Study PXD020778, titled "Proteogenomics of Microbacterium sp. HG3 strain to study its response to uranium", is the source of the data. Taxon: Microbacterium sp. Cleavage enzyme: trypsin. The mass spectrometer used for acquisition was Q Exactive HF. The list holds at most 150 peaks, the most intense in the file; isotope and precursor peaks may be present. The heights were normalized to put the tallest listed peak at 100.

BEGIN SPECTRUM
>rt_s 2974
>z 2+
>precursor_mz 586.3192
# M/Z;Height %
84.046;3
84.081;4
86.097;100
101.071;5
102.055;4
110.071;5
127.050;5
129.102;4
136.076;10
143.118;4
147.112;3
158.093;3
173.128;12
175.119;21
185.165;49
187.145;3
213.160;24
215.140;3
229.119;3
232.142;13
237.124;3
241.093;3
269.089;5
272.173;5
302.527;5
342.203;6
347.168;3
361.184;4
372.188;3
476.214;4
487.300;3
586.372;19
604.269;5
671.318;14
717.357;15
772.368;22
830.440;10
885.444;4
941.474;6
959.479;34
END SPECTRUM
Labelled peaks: 175.119 y1 +R, 232.142 y2 +G, 347.168 y3 +D, 476.214 y4 +E, 604.269 y5 +Q, 717.357 y6 +L, 830.440 y7 +L, 959.479 y8 +E, 213.160 b2 +IV, 342.203 b3 +E, 158.093 y1-NH3, 941.474 y8-H2O, 185.165 a2, 229.119 internal-VE, 84.046 imm. E-H2O, 86.097 imm. L/I, 101.071 imm. Q, 102.055 imm. E
Putative IDs:
  IVELLQEDGR (confidence 99%)
PTMs: none; Chemical formula: C50H86N14O18; Calculated monoisotopic mass: 1170.6245 Da; Explained intensity: 68%; Backbone bonds with an ion: 8 of 9; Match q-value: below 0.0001; Neutral mass: 1170.624 Da